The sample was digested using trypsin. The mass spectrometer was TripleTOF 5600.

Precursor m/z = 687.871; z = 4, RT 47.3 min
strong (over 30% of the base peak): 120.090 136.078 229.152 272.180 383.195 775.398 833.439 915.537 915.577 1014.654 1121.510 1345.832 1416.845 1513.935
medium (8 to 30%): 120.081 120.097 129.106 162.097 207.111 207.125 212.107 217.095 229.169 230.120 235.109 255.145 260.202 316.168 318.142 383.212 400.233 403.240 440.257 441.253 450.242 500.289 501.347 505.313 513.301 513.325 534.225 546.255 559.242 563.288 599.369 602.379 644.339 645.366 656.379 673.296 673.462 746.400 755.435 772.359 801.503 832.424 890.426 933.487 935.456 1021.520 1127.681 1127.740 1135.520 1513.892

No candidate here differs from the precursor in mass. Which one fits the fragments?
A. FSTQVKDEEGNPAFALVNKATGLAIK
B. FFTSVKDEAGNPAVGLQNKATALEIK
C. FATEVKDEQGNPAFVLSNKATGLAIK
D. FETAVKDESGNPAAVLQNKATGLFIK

Candidate A, FSTQVKDEEGNPAFALVNKATGLAIK.

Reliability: 0.99
Peak assignments: 260.202 (y(2)); 501.347 (y(5)); 602.379 (y(6)); 801.503 (y(8)); 915.577 (y(9)); 1014.654 (y(10)); 1127.740 (y(11)); 1345.832 (y(13)); 1416.845 (y(14)); 1513.892 (y(15)); 505.313 (y(15)+++); 235.109 (b(2)); 563.288 (b(5)); 935.456 (b(8)); 1121.510 (b(10)); 129.106 (y(1)-H2O); 656.379 (y(7)-NH3); 217.095 (b(2)-H2O); 318.142 (b(3)-H2O); 546.255 (b(5)-NH3); 207.111 (a(2)); 212.107 (internal ATG-H2O); 230.120 (internal ATG); 316.168 (internal PAF); 403.240 (internal AFAL); 500.289 (internal PAFAL); 599.369 (internal PAFALV); 120.081 (F immonium)